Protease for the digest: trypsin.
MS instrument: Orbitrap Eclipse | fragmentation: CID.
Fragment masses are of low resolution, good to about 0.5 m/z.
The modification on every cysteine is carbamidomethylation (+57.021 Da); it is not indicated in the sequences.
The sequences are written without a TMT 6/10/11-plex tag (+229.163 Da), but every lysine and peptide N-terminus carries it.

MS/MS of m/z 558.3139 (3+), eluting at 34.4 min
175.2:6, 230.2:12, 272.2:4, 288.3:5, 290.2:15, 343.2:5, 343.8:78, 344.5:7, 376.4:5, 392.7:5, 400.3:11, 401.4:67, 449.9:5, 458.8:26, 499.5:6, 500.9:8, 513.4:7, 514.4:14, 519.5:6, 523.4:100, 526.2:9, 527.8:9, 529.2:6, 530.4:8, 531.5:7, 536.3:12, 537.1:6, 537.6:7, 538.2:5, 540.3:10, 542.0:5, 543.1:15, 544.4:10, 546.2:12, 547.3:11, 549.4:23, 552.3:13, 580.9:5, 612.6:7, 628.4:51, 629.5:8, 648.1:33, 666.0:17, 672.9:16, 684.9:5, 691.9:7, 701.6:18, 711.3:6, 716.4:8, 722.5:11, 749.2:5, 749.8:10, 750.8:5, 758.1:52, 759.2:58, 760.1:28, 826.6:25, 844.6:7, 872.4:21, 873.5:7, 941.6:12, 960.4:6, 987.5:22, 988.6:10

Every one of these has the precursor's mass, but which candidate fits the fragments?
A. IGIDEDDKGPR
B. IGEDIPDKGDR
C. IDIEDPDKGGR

IGIDEDDKGPR (A).

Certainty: firm
Identified fragments:
mz,ion
175.2,y(1)
272.2,y(2)
343.2,b(1)
343.8,y(4)^2+
400.3,b(2)
401.4,y(5)^2+
458.8,y(6)^2+
513.4,b(3)
514.4,y(7)-H2O^2+
523.4,y(7)^2+
552.3,prec-H2O^3+
580.9,y(8)^2+
628.4,b(4)
629.5,b(4) 13C
666.0,y(10)^2+
672.9,b(8)^2+
701.6,b(9)^2+
749.8,b(10)^2+
872.4,b(6)
873.5,b(6) 13C
987.5,b(7)
988.6,b(7) 13C